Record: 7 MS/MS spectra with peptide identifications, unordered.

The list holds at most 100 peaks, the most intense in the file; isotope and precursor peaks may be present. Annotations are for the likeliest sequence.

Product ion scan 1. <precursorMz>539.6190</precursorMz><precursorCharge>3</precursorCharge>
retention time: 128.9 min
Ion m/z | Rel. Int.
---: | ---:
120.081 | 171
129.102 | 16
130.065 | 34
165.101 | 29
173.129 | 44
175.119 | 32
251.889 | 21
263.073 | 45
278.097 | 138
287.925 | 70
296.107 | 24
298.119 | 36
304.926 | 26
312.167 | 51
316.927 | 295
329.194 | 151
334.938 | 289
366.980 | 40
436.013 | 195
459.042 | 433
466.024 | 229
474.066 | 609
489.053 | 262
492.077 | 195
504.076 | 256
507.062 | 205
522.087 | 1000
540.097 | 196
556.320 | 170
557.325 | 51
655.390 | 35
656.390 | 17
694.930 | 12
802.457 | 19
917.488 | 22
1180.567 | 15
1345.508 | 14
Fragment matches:
- F immonium, 120.081
- y5, 556.320
- y3, 329.194
- y5 isotope, 557.325
- y3-NH3, 312.167
- b2-H2O, 298.119
- y6, 655.390
- y1, 175.119
- y3++, 165.101
- y8, 917.488
- y7, 802.457
- y6 isotope, 656.390
Proposed sequence: EWASLLDFVQVPGR (fairly high)

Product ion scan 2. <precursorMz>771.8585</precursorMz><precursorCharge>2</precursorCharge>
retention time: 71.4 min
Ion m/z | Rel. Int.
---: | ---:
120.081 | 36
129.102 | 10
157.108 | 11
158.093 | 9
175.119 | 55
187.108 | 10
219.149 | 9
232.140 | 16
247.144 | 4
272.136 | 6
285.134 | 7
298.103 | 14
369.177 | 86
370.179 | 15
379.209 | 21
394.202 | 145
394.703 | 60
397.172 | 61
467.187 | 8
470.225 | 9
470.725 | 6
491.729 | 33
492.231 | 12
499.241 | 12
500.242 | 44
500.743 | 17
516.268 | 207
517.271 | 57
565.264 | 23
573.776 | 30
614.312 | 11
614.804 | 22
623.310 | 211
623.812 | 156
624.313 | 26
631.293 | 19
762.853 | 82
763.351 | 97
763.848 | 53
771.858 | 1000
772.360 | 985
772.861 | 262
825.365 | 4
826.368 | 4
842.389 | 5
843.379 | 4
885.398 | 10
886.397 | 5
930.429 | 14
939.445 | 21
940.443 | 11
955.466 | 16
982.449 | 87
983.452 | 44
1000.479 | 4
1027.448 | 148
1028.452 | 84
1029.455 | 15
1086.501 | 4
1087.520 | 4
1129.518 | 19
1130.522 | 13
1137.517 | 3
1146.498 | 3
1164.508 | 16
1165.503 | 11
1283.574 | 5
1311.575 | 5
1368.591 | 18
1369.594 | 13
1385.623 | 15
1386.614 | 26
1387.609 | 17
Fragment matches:
- parent++, 771.858
- parent++ isotope, 772.360
- parent++ 2nd isotope, 772.861
- y10++, 623.310
- y4, 516.268
- y10++ isotope, 623.812
- b9, 1027.448
- y6++, 394.202
- parent-NH3++, 763.351
- y8-NH3, 982.449
- a4, 369.177
- b9 isotope, 1028.452
- parent-H2O++, 762.853
- b4, 397.172
- y6++ isotope, 394.703
- y4 isotope, 517.271
- y1, 175.119
- parent-NH3++ isotope, 763.848
- y8++, 500.242
- y8-NH3 isotope, 983.452
- F immonium, 120.081
- y8-NH3++, 491.729
- y9++, 573.776
- y10++ 2nd isotope, 624.313
- y9-NH3++, 565.264
- y3, 379.209
- y5, 631.293
- y9-NH3, 1129.518
- b12, 1368.591
- y8++ isotope, 500.743
- b10, 1164.508
- y2, 232.140
- b9 2nd isotope, 1029.455
- a4 isotope, 370.179
- b3, 298.103
- b12 isotope, 1369.594
- y9-NH3 isotope, 1130.522
- y4-NH3, 499.241
- y8-NH3++ isotope, 492.231
- b10 isotope, 1165.503
- y1-H2O, 157.108
- y7-NH3, 885.398
- internal VF-CO, 219.149
- y1-NH3, 158.093
- internal HF, 285.134
- internal DR, 272.136
- a11, 1283.574
- y7-NH3 isotope, 886.397
- b11, 1311.575
- internal VF, 247.144
- b10-H2O, 1146.498
Proposed sequence: [Gln->pyro-Glu]-QADVFPDRDHFGR (high)

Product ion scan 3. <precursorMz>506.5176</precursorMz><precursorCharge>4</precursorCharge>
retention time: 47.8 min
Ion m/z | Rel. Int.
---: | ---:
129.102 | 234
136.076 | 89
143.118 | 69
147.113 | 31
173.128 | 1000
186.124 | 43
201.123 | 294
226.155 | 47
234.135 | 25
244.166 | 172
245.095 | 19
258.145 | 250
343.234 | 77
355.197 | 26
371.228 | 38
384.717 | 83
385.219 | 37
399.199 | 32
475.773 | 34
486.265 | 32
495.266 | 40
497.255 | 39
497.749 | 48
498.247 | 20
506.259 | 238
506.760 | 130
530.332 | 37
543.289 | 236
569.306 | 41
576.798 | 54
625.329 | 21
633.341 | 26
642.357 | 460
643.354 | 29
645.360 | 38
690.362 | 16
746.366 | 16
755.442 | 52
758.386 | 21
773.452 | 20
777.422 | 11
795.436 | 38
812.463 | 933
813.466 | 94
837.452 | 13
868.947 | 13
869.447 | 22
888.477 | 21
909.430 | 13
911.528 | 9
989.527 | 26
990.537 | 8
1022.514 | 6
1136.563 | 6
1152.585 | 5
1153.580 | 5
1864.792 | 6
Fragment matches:
- y1-H2O, 129.102
- y2, 244.166
- Y immonium, 136.076
- y10++, 576.798
- y7-H2O, 755.442
- y2-H2O, 226.155
- y9++, 495.266
- y6, 645.360
- y5, 530.332
- y9-H2O++, 486.265
- y1, 147.113
- y11++, 633.341
- y9, 989.527
- y15++ isotope, 869.447
- y8, 888.477
- b7, 758.386
- y7, 773.452
- y12++, 690.362
- y15++, 868.947
- y9 isotope, 990.537
- y10, 1152.585
- y10 isotope, 1153.580
Proposed sequence: TGKPM[Oxidation]INLYTDKDTGKPK (fairly high)

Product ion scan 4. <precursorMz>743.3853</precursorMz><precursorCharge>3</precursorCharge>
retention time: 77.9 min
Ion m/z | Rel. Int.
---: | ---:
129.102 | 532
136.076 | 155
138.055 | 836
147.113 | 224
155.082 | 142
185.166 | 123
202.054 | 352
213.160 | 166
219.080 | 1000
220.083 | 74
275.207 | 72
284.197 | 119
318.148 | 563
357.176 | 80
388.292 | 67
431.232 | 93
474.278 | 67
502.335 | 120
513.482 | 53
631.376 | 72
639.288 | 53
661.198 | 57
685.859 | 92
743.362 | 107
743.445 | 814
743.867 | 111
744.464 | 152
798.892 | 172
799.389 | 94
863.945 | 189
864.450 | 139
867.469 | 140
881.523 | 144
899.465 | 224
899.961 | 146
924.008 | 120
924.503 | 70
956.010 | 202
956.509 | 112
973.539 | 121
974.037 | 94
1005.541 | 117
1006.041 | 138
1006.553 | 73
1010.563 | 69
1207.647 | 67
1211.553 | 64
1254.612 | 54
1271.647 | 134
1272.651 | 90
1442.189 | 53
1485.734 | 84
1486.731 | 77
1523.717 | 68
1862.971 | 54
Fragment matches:
- b2, 219.080
- b3, 318.148
- y1-H2O, 129.102
- y15++, 899.465
- y1, 147.113
- y16++, 956.010
- y14++, 863.945
- y13-NH3++, 798.892
- internal VL, 213.160
- y15++ isotope, 899.961
- y7, 881.523
- b2-CH4SO, 155.082
- y15-CH4SO++, 867.469
- y14++ isotope, 864.450
- y17++ isotope, 1006.041
- y10, 1271.647
- internal VL-CO, 185.166
- y17-CH4SO++, 973.539
- y16-CH4SO++, 924.008
- y4, 502.335
- internal VLA, 284.197
- y17++, 1005.541
- y16++ isotope, 956.509
- y13-NH3++ isotope, 799.389
- y17-CH4SO++ isotope, 974.037
- b4, 431.232
- y11++, 685.859
- y10 isotope, 1272.651
- y12, 1485.734
- internal LQD, 357.176
- y12 isotope, 1486.731
- b2 isotope, 220.083
- y5, 631.376
- y2, 275.207
- y16-CH4SO++ isotope, 924.503
- y8, 1010.563
- y10-CH4SO, 1207.647
- y3, 388.292
- y10-NH3, 1254.612
Proposed sequence: AM[Oxidation]VLALQDVNM[Oxidation]EHLENLKK (high)

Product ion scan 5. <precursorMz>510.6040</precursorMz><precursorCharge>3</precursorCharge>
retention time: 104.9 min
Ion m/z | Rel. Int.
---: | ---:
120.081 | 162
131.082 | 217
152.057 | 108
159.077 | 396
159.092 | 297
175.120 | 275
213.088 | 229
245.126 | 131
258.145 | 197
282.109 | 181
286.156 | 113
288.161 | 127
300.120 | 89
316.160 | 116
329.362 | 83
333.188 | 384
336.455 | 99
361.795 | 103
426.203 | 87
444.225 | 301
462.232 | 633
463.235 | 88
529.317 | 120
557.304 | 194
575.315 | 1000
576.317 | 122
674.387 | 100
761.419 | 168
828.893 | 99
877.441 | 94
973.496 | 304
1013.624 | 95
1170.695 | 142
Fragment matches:
- y5, 575.315
- y4, 462.232
- b2, 159.077
- y3, 333.188
- y9, 973.496
- b4, 444.225
- W immonium, 159.092
- y1, 175.120
- internal PD, 213.088
- a2, 131.082
- b3, 258.145
- b5, 557.304
- internal PDS-H2O, 282.109
- y7, 761.419
- y2-NH3, 245.126
- y5++, 288.161
- y5 isotope, 576.317
- a5, 529.317
- y3-NH3, 316.160
- internal VW, 286.156
- y6, 674.387
- internal PDS, 300.120
- y4 isotope, 463.235
Proposed sequence: SAVWLPDSVLEASR (high)

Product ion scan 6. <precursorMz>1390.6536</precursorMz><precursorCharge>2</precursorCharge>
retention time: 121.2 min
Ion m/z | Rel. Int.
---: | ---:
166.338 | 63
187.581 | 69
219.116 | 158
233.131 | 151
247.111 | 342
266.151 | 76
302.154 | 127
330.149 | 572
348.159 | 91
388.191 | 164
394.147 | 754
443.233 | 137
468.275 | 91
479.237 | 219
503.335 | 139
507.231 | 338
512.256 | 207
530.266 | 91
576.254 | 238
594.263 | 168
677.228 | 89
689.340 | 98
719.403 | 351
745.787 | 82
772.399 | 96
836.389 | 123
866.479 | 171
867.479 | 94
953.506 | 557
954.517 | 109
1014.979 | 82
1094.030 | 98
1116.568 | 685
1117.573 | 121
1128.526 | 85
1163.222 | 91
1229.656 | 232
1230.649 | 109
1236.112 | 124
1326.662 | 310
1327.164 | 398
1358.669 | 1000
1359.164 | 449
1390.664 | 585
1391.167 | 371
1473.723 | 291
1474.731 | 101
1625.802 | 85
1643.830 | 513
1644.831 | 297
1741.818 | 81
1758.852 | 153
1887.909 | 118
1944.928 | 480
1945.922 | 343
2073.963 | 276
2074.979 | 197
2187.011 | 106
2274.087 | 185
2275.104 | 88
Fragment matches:
- b3, 394.147
- y9, 1116.568
- parent++, 1390.664
- b3-CH4SO, 330.149
- y8, 953.506
- y14, 1643.830
- y17, 1944.928
- parent++ isotope, 1391.167
- y6, 719.403
- y17 isotope, 1945.922
- b2, 247.111
- b4, 507.231
- y14 isotope, 1644.831
- y12, 1473.723
- y18, 2073.963
- b5-H2O, 576.254
- y10, 1229.656
- a4, 479.237
- y18 isotope, 2074.979
- y20, 2274.087
- y7, 866.479
- b5, 594.263
- a2, 219.116
- y15, 1758.852
- y4, 503.335
- b4-CH4SO, 443.233
- b7, 836.389
- y9 isotope, 1117.573
- y16, 1887.909
- y10 isotope, 1230.649
- y8 isotope, 954.517
- y12 isotope, 1474.731
- b6-H2O, 689.340
- y19++, 1094.030
- y7 isotope, 867.479
- b5-CH4SO, 530.266
- internal M[Oxidation]IS, 348.159
- y20 isotope, 2275.104
- y20-H2O++, 1128.526
- y14-H2O, 1625.802
- y15-NH3, 1741.818
Proposed sequence: M[Oxidation]VM[Oxidation]ISLEGEDGLDEIYSFSESLRK (high)

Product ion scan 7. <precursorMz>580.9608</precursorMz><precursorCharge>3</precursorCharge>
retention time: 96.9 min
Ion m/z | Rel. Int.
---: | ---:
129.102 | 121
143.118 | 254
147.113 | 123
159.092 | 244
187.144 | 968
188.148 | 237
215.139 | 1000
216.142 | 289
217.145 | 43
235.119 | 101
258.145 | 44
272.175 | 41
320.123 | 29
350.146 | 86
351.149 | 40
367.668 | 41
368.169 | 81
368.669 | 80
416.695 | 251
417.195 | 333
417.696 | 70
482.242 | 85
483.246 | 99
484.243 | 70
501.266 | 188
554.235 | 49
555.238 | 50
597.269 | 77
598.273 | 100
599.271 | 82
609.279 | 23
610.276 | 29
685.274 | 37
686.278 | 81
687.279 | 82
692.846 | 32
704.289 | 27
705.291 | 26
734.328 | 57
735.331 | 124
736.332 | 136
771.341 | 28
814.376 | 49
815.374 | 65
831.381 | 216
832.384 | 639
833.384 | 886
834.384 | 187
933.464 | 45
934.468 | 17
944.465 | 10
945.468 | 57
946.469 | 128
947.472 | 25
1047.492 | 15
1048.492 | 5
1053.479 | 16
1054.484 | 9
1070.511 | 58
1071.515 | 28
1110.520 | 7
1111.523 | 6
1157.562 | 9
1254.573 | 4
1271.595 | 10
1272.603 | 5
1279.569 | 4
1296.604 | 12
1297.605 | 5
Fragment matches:
- a2, 143.118
- W immonium, 159.092
- y4, 501.266
- y1, 147.113
- y1-H2O, 129.102
- y4-NH3, 484.243
- y8, 933.464
- y2-NH3, 258.145
- y12++, 692.846
- y8 isotope, 934.468
- y11, 1271.595
- y10, 1157.562
- y11 isotope, 1272.603
- y11-NH3, 1254.573
Proposed sequence: GLWLNSHGLFDPEQK (fairly high)

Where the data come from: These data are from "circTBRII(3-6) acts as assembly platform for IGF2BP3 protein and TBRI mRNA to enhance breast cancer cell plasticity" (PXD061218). Derived from Homo sapiens. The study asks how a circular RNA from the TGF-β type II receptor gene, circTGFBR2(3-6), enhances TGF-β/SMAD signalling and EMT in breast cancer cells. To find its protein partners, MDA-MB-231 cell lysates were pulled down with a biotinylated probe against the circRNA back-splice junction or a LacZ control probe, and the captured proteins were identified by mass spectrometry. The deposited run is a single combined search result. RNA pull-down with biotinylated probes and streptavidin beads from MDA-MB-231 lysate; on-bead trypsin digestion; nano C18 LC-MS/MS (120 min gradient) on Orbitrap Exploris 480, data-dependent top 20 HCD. Conditions of this sample: strain: MDA-MB-231; material: cell lysate; extract: RNA pull-down with biotinylated antisense probe, on-bead tryptic digest. The digest was prepared with trypsin. Mass spectrometer: Orbitrap Exploris 480. Fragmentation method: HCD.